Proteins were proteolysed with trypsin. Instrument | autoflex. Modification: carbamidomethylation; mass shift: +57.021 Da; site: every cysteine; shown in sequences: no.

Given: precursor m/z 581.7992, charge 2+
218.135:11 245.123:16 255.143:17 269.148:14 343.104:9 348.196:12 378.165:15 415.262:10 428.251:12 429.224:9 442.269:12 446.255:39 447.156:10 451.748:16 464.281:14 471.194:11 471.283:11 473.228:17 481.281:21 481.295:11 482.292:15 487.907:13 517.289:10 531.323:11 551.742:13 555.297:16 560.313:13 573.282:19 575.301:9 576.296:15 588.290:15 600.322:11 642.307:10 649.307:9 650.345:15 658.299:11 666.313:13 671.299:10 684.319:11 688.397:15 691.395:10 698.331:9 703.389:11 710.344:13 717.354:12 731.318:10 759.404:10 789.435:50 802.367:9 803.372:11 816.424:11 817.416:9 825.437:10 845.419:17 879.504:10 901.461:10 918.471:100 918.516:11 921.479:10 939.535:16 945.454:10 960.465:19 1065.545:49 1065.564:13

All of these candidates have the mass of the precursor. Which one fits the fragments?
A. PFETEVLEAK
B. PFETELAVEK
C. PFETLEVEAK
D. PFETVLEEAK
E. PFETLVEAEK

Answer: C
Matches (b and y ions) = 6 for A, 6 for B, 9 for C, 6 for D and 6 for E.

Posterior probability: 99%
Fragment ions:
y8+ 918.471
y7+ 789.435
y9+ 1065.545
y4+ 446.255
precursor-NH3++ 573.282
y6+ 688.397
internal FET 378.165
y4-H2O+ 428.251
b6+ 717.354
b7+ 816.424
y8-NH3+ 901.461
b8+ 945.454
y5+ 575.301